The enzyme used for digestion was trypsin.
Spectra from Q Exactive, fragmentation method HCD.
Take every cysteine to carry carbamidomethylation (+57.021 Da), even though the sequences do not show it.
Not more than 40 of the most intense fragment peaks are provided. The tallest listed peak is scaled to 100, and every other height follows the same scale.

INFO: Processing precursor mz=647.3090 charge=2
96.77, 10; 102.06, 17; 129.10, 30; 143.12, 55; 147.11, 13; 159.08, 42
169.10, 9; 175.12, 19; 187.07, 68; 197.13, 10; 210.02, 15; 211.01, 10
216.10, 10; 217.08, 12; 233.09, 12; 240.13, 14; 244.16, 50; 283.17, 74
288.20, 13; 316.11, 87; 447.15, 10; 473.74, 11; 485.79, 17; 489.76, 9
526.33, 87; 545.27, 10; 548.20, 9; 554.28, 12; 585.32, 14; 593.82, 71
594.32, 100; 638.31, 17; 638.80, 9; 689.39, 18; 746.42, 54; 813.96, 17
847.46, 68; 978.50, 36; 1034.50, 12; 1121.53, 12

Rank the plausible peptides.
1. DAEMTGYPGKPK [very strong, 99%]

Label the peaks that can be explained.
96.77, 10 [?]; 102.06, 17 [imm(E)]; 129.10, 30 [y1-18]; 143.12, 55 [?]; 147.11, 13 [y1]; 159.08, 42 [a2]
169.10, 9 [?]; 175.12, 19 [?]; 187.07, 68 [b2]; 197.13, 10 [?]; 210.02, 15 [?]; 211.01, 10 [?]
216.10, 10 [?]; 217.08, 12 [?]; 233.09, 12 [internal MT]; 240.13, 14 [?]; 244.16, 50 [y2]; 283.17, 74 [internal PGK]
288.20, 13 [?]; 316.11, 87 [b3]; 447.15, 10 [b4]; 473.74, 11 [?]; 485.79, 17 [?]; 489.76, 9 [y9^2]
526.33, 87 [y5]; 545.27, 10 [y10-18^2]; 548.20, 9 [b5]; 554.28, 12 [y10^2]; 585.32, 14 [?]; 593.82, 71 [?]
594.32, 100 [?]; 638.31, 17 [?]; 638.80, 9 [?]; 689.39, 18 [y6]; 746.42, 54 [y7]; 813.96, 17 [?]
847.46, 68 [y8]; 978.50, 36 [y9]; 1034.50, 12 [?]; 1121.53, 12 [?]

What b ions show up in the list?
b2, b3, b4 and b5.

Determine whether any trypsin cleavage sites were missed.
Count: 0.

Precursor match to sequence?
m/z calculated: 647.3108. Resulting error: -2.8 ppm.

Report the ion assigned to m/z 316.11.
The annotation at m/z 316.11 is b3, which stands for the first 3 residues (DAE), charge 1+.